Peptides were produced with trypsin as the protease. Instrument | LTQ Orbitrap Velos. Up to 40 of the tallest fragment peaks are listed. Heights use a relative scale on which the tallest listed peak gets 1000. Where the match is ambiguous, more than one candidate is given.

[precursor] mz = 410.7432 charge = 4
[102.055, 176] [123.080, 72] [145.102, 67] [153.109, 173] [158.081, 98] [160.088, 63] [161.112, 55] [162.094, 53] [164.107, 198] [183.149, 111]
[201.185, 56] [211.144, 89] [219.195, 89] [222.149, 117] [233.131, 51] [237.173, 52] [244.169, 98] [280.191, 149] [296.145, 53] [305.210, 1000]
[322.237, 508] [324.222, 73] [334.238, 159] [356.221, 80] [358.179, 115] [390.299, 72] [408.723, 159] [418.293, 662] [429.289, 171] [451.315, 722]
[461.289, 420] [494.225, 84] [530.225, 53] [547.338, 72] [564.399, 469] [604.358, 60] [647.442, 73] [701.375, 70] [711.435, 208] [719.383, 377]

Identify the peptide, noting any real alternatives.
(itraq8)-LEGDPLM(ox)IK(itraq8) (prob. 0.99)

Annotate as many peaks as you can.
305.210: cleaved tag | 451.315: y(1) | 418.293: b(1) | 564.399: y(2) | 461.289: y(5)^2 | 719.383: b(4) | 711.435: y(3) | 102.055: immonium E | 429.289: y(5)-CH4SO^2 | 358.179: internal PLM(ox) | 183.149: internal PL-CO | 211.144: internal PL | 356.221: y(3)^2 | 324.222: y(3)-CH4SO^2 | 390.299: a(1) | 547.338: b(2) | 701.375: b(4)-H2O | 604.358: b(3)

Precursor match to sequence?
A theoretical m/z of 410.7442 puts the error at -2.4 ppm.

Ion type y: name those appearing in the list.
y1, y2, y3 and y5.

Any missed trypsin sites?
There are none.